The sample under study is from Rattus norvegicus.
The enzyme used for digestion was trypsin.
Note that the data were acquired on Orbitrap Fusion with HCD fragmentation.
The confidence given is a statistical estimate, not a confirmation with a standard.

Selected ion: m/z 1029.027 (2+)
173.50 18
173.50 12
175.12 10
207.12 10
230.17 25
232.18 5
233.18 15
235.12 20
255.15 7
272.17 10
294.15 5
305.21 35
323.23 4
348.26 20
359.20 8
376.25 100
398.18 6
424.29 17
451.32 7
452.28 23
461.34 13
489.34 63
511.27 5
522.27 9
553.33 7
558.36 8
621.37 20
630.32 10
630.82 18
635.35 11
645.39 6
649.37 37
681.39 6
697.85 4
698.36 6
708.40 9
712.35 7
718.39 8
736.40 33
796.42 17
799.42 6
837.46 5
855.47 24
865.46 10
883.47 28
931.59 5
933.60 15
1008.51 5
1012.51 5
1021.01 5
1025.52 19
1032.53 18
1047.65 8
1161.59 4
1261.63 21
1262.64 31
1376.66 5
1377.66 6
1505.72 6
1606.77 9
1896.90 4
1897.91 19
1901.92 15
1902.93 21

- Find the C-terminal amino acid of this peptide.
  R = arginine.

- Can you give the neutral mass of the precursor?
  (m/z − 1.00728) × 2 = 2056.039 Da.

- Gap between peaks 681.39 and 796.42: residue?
  Here the gap is 115.03, a match for aspartate (D) with its residue mass of 115.03.

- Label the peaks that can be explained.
  175.12 y(1); 255.15 y(2)-NH3; 272.17 y(2); 305.21 cleaved tag; 359.20 y(3); 398.18 int(PHY); 424.29 a(1); 452.28 b(1); 511.27 int(PHYI); 522.27 y(4); 553.33 b(2); 630.32 b(8)²⁺; 635.35 y(5); 681.39 b(3); 796.42 b(4); 1025.52 b(6); 1032.53 y(8); 1261.63 y(10); 1262.64 y(10)+i; 1376.66 y(11); 1377.66 y(11)+i

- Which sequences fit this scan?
  #1 [TMTpro]-FTQDTQPHYIYSPR (99%)

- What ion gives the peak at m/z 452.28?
  You are looking at b(1) at m/z 452.28, which corresponds to the first residue (F), charge 1+.

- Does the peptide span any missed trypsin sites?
  Missed sites: 0.